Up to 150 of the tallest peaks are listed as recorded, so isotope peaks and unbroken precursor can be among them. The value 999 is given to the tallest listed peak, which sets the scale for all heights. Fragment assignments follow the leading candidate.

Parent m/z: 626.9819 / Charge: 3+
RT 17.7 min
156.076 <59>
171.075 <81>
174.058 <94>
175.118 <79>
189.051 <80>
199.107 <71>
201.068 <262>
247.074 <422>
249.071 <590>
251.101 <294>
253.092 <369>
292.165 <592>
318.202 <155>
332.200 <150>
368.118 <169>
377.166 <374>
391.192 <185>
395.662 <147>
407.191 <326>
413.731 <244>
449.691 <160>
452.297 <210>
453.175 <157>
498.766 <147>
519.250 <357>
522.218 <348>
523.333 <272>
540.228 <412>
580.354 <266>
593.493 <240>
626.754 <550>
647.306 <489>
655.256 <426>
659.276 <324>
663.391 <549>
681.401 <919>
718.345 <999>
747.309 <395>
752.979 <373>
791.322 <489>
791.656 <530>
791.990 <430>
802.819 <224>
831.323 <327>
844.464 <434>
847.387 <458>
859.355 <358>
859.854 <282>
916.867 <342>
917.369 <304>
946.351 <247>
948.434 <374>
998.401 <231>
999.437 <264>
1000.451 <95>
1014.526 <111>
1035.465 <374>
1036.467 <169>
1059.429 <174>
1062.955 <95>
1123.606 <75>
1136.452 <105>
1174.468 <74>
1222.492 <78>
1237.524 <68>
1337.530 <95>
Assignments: 175.118 = y1 +R, 391.192 = y3 +ES, 519.250 = y4 +Q, 647.306 = y5 +Q, 718.345 = y6 +A, 847.387 = y7 +E, 948.434 = y8 +T, 1035.465 = y9 +S, 452.297 = b4, 523.333 = b5 +A, 580.354 = b6 +G, 681.401 = b7 +T, 844.464 = b8 +Y, 663.391 = b7-H2O, 332.200 = b7-H2O++, 413.731 = b8-H2O++, 1014.526 = b10-H2O, 1036.467 = y9 iso1
Leading candidate: RVPVAGTYSTEAQQESR
Assignment confidence: 0.99
Modifications: none
Chemical formula: C78H127N25O29
Calculated mass: 1877.9232 Da
Share of listed intensity explained: 35%
Backbone bonds with an ion: 12 of 16
Protein match: Probable arabinosyltransferase A (MSMEG_6389, A0R614)

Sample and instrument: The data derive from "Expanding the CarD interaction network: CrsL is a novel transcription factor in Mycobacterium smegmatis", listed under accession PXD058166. This one is from Mycolicibacterium smegmatis. Experimental condition: material: cells; genotype: ApeB-FLAG; treatment: anhydrotetracycline induction; dose: 10 ng/mL anhydrotetracycline; time: stationary phase (24 h); medium: Middlebrook 7H9 with 0.2% glycerol and 0.05% Tween 80; extract: anti-FLAG immunoprecipitation eluate. Protease: trypsin. Precursors were fragmented using HCD; instrument: Orbitrap Fusion Lumos.